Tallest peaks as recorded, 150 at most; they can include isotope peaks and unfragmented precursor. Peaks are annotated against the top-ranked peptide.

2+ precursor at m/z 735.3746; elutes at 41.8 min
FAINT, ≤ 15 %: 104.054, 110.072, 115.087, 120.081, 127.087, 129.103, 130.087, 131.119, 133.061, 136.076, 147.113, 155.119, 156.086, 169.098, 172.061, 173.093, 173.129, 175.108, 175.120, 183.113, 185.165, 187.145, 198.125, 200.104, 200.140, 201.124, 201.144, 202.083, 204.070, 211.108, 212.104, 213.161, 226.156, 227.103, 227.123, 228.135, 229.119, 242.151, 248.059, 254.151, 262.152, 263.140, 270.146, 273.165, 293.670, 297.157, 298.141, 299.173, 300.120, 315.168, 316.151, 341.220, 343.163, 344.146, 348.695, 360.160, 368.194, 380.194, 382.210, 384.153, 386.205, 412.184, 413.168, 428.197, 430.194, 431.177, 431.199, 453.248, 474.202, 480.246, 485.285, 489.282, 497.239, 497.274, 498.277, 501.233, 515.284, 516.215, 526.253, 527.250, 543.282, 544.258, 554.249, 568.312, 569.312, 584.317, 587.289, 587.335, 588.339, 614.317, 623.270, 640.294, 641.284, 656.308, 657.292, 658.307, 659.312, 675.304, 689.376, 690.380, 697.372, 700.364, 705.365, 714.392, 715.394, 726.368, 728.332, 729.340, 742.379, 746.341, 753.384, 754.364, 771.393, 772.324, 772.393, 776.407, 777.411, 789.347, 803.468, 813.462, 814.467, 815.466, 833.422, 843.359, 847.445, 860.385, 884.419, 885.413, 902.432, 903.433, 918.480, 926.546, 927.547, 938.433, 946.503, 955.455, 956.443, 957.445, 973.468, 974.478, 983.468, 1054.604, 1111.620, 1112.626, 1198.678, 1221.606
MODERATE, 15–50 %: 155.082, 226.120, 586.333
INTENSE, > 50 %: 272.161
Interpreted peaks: y2+ +GV 175.108; y3+ +P 272.161; y5+ +PQ 497.274; y6+ +A 568.312; b2+ +NL 228.135; b3+ +S 315.168; b4+ +D 430.194; b5+ +I 543.282; b6+ +D 658.307; b7+ +L 771.393; b8+ +M 902.432; b9+ +A 973.468; y3-H2O+ 254.151; y4-H2O+ 382.210; y5-NH3+ 480.246; b2-NH3+ 211.108; b3-H2O+ 297.157; b3-NH3+ 298.141; b4-H2O+ 412.184; b4-NH3+ 413.168; b5-NH3+ 526.253; b6-H2O+ 640.294; b6-NH3+ 641.284; b7-H2O+ 753.384; b7-NH3+ 754.364; b8-H2O+ 884.419; b8-NH3+ 885.413; b9-H2O+ 955.455; b9-NH3+ 956.443; a2+ 200.140; a5+ 515.284; p-H2O++ 726.368; internal-PG-CO 127.087; internal-PG 155.082; internal-AP 169.098; internal-LS-CO 173.129; internal-LS-H2O 183.113; internal-PQ-CO 198.125; internal-LS 201.124; internal-PQ 226.120; internal-DI 229.119; internal-LSD 316.151; internal-DID 344.146; internal-DLM 360.160; internal-PQPG 380.194; internal-MAPQ 428.197; internal-SDID 431.177; internal-DLMA 431.199; imm M 104.054; internal-PG isotope 156.086; a2+ isotope 201.144; internal-PQ isotope 227.123; y3+ isotope 273.165; y5+ isotope 498.277; y6+ isotope 569.312; b6+ isotope 659.312; b7+ isotope 772.393; b8+ isotope 903.433; b9-NH3+ isotope 957.445; b9+ isotope 974.478
ID: NLSDIDLMAPQPGV
Confidence: 0.99
Also possible: nothing close
Mods: none
Elemental formula: C63H104N16O22S
Theoretical neutral mass: 1468.7232 Da
Matched intensity: 61%
Backbone bonds with an ion: 10 of 13
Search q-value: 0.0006
From protein: Mitochondrial import receptor subunit TOM6 homolog (TOMM6, Q96B49)
Location: 61-74
Neutral mass: 1468.735 Da

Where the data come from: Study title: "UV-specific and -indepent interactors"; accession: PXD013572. Source species: Homo sapiens. Cleaved with trypsin. Instrument: Q Exactive (fragmentation by HCD).